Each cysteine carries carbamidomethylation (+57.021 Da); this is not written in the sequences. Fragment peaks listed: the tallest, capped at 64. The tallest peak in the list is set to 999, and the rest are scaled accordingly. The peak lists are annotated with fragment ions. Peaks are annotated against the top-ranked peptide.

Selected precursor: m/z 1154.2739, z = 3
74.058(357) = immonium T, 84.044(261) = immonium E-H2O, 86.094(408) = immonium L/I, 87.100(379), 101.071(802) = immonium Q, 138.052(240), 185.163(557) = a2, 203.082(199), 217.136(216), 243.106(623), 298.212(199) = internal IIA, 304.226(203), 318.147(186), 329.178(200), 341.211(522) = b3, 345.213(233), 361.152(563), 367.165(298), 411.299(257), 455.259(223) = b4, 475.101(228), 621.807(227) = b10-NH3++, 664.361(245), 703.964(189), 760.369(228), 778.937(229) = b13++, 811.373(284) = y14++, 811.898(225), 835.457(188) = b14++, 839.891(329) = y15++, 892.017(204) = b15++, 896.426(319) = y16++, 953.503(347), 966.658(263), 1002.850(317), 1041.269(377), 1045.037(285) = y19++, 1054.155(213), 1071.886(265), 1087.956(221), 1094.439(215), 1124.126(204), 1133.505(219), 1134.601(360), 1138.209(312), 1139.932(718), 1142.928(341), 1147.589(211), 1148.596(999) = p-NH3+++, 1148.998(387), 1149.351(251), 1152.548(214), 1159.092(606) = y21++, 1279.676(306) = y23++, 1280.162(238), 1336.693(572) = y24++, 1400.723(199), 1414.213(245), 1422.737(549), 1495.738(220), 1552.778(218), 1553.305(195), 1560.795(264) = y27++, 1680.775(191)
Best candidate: VLQNYK[Carbamyl]NLQDIIAILGMDELSEDDKLTVAR
Confidence: 40%
Other contenders: anything else (60%)
Neutral mass: 3459.800 Da

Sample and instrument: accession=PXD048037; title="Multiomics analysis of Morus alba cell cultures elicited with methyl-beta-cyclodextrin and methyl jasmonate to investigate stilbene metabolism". The origin of the sample is Morus alba. Sample conditions: material: suspension culture cells; extract: total protein, phenol extraction, tryptic digest. Protease for the digest: trypsin. Spectra were recorded on 6550 iFunnel Q-TOF LC/MS using CID fragmentation.